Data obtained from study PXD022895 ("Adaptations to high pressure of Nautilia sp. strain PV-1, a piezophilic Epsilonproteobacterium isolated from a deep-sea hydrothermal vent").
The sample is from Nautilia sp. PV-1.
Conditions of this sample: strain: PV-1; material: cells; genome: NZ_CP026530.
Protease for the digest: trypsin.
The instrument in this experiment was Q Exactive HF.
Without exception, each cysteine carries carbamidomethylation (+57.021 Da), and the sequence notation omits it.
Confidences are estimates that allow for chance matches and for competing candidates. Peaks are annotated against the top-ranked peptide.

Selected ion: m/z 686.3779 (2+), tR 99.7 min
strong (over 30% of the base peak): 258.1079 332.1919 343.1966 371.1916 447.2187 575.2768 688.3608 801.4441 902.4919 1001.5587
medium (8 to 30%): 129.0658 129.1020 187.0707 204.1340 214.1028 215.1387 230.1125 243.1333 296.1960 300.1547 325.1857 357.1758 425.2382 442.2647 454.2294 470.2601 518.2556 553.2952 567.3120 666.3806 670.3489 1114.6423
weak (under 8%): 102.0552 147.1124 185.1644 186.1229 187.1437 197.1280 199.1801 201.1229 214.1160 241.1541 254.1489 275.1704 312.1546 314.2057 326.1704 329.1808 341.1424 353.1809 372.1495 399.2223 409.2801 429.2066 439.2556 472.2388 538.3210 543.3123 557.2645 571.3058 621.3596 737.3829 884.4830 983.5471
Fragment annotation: {"imm E": 102.0552, "b2": 129.0658, "y1-H2O": 129.1020, "y1": 147.1124, "y2-H2O": 186.1229, "internal GE": 187.0707, "internal TI-CO": 187.1437, "internal TI-H2O": 197.1280, "internal VT": 201.1229, "y2": 204.1340, "internal TI": 215.1387, "a3": 230.1125, "internal EI": 243.1333, "b3": 258.1079, "y3": 275.1704, "internal IVT-H2O": 296.1960, "internal GEI": 300.1547, "internal IVT": 314.2057, "y4": 332.1919, "a4": 343.1966, "b4-H2O": 353.1809, "internal IGAN(+0.98)": 357.1758, "b4": 371.1916, "internal GEIV": 399.2223, "a5": 442.2647, "y5": 447.2187, "b5": 470.2601, "y6": 518.2556, "a6": 543.3123, "b6-H2O": 553.2952, "b6": 571.3058, "y7": 575.2768, "b7-H2O": 666.3806, "y8": 688.3608, "y9": 801.4441, "y10-H2O": 884.4830, "y10": 902.4919, "y11-H2O": 983.5471, "y11": 1001.5587, "y12": 1114.6423}
ID: AGEIVTIIGAN(+0.98)GAGK
ID confidence: 99%
Error: +0.5 ppm
Matched intensity: 85%
Cleavages seen: 13 of 14
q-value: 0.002
Residues the ladder does not order: A1-G2